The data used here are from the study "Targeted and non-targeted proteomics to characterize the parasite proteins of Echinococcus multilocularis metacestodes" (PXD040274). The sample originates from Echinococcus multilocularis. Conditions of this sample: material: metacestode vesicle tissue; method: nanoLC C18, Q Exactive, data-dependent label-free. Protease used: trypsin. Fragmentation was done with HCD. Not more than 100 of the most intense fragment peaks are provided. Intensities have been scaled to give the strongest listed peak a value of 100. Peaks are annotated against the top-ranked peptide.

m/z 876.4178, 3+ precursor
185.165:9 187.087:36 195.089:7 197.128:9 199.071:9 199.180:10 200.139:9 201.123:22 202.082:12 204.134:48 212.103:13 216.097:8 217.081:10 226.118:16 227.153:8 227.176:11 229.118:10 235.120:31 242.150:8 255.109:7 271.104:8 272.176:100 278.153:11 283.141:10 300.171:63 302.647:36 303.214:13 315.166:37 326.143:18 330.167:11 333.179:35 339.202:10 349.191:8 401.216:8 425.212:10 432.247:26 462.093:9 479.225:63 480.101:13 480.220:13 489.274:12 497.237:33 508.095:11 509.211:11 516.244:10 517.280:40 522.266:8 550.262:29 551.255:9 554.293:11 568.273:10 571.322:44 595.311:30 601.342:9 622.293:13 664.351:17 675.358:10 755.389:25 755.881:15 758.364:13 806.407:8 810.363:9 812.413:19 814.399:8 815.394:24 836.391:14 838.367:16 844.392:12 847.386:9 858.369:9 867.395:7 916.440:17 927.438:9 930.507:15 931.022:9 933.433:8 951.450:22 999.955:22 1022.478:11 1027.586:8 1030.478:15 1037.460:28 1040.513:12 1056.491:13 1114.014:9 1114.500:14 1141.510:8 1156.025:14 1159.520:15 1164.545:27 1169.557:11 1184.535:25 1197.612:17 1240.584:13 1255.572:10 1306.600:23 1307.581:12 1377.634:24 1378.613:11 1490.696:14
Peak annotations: y(2) at 204.134; y(3) at 333.179; y(4) at 432.247; y(5) at 595.311; y(6) at 758.364; y(7) at 815.394; y(8) at 916.440; y(9) at 1030.478; y(10) at 1159.520; y(11) at 1306.600; y(12) at 1377.634; y(13) at 1490.696; y(18)(2+) at 999.955; y(19)(2+) at 1056.491; y(20)(2+) at 1114.014; y(21)(2+) at 1164.545; b(2) at 300.171; b(3) at 401.216; b(4) at 516.244; b(7) at 814.399; y(3)-18 at 315.166; y(10)-18 at 1141.510; y(21)-17(2+) at 1156.025; b(15)-18(2+) at 847.386; a(2) at 272.176; internal-TDL at 330.167
ID: LWTDLGQEGHLAFENTGYYVEGK, 99%
PTMs: none
Calculated mass: 2626.2340 Da
Precursor error: -0.9 ppm
Intensity explained: 36%
Bonds covered: 17 of 22
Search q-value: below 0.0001
Protein match: Non lysosomal glucosylceramidase (EmuJ_000876700, A0A068YFZ6)
Position in protein: 353-375
Taxon: Echinococcus multilocularis
Neutral mass: 2626.232 Da
Order not shown by the fragments: L1-W2, G6-Q7, E8-H10, G22-K23